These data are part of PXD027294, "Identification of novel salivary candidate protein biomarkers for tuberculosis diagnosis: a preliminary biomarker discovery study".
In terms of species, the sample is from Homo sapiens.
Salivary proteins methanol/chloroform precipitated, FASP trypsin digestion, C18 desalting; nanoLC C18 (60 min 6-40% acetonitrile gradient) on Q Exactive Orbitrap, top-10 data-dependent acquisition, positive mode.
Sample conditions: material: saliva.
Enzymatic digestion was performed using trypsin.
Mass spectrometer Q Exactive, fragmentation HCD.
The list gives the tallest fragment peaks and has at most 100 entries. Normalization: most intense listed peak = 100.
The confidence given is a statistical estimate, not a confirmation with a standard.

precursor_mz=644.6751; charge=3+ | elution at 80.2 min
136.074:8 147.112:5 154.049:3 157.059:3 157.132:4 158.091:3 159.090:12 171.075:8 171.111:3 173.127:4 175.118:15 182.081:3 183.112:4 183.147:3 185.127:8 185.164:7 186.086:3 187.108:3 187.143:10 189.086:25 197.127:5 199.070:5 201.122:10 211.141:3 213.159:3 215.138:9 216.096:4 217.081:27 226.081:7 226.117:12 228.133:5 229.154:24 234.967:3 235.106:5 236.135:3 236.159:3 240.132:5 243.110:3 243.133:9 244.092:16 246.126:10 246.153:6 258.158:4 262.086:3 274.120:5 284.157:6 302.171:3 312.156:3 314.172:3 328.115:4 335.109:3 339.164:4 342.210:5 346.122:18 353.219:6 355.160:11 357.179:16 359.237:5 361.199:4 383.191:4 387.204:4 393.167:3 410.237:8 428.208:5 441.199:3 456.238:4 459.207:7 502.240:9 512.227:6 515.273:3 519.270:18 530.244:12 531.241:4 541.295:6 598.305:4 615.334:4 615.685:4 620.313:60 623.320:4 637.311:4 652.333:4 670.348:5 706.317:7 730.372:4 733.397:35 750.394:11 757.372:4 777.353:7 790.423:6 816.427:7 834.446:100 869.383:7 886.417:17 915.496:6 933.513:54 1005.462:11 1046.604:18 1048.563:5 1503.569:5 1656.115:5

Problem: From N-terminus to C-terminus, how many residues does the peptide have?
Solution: 17 residues.

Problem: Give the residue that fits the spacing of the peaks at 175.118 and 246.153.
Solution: The match is alanine (A): gap 71.035, residue mass 71.037.

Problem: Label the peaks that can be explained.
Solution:
- y1, 175.12
- y2, 246.15
- y3, 359.24
- y4, 519.27
- y5, 620.31
- y6, 733.40
- y7, 834.45
- y8, 933.51
- y9, 1046.60
- b2, 217.08
- b3, 346.12
- b4, 459.21
- b5, 530.24
- b7, 757.37
- b8, 886.42
- y1-NH3, 158.09
- y3-NH3, 342.21
- y4-NH3, 502.24
- y7-H2O, 816.43
- y8-H2O, 915.50
- b2-H2O, 199.07
- b3-H2O, 328.12
- b4-H2O, 441.20
- b5-H2O, 512.23
- b8-NH3, 869.38
- a2, 189.09
- int(LA-CO), 157.13
- int(VT-CO), 173.13
- int(VT-H2O), 183.11
- int(LA), 185.13
- int(LV-CO), 185.16
- int(TL-CO), 187.14
- int(TL-H2O), 197.13
- int(VT), 201.12
- int(LV), 213.16
- int(TL), 215.14
- int(NE-CO), 216.10
- int(NE-H2O), 226.08
- int(LN), 228.13
- int(EL), 243.13
- int(NE), 244.09
- int(C[Carbamidomethyl]L-CO), 246.13
- int(TC[Carbamidomethyl]), 262.09
- int(C[Carbamidomethyl]L), 274.12
- int(ELA), 314.17

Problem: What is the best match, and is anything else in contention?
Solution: SEELALNELVTLTC[Carbamidomethyl]LAR
ID confidence: secure